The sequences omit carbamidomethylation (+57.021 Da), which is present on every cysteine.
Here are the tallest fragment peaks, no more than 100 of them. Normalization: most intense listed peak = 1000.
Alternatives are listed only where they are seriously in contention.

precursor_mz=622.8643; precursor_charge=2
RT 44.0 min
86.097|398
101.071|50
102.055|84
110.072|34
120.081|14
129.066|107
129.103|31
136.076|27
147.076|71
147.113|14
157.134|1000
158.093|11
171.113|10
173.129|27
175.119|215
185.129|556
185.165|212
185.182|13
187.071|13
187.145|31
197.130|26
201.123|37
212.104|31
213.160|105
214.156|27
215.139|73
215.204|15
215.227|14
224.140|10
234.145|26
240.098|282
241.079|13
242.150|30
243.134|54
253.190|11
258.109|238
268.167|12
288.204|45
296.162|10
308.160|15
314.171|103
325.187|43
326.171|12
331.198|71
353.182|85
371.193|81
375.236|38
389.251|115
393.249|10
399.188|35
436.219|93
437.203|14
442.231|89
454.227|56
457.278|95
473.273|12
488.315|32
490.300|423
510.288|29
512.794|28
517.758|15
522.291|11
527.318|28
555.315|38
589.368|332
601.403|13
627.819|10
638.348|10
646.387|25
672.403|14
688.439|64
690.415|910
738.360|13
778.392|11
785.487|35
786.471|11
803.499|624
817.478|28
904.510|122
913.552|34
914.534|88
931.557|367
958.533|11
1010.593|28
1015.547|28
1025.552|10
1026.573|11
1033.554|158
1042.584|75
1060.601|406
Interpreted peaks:
175.119: y1
288.204: y2
389.251: y3
490.300: y4
589.368: y5
690.415: y6
803.499: y7
931.557: y8
1060.601: y9
185.129: b2
314.171: b3
442.231: b4
555.315: b5
158.093: y1-NH3
473.273: y4-NH3
672.403: y6-H2O
785.487: y7-H2O
786.471: y7-NH3
393.249: y7-H2O 2+
913.552: y8-H2O
914.534: y8-NH3
457.278: y8-H2O 2+
1042.584: y9-H2O
522.291: y9-NH3 2+
296.162: b3-H2O
638.348: b6-H2O
157.134: a2
527.318: a5
173.129: internal TV-CO
187.145: internal LT-CO
197.130: internal LT-H2O
201.123: internal TV
214.156: internal QL-CO
215.139: internal LT
240.098: internal EQ-H2O
242.150: internal QL
243.134: internal IE
258.109: internal EQ
353.182: internal IEQ-H2O
371.193: internal IEQ
86.097: Imm-L/I
101.071: Imm-Q
102.055: Imm-E
Call: AIEQLTVTTLR
Match confidence: 99%
Alternative assignments: none close
PTMs: none | Calculated mass: 1243.7136 Da | Bonds covered: 9 of 10 | Protein match: Band 7 domain-containing protein (FRAAL2120, Q0RNW7) | Residues: 109-119 | Measured neutral mass: 1243.714 Da | Residues whose order the peaks leave open: A1-I2

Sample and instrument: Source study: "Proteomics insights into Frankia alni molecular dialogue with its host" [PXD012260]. Sample from Frankia alni ACN14a. Recorded for this sample: strain: ACN14a. Digestion was done with trypsin. Instrument: Q Exactive.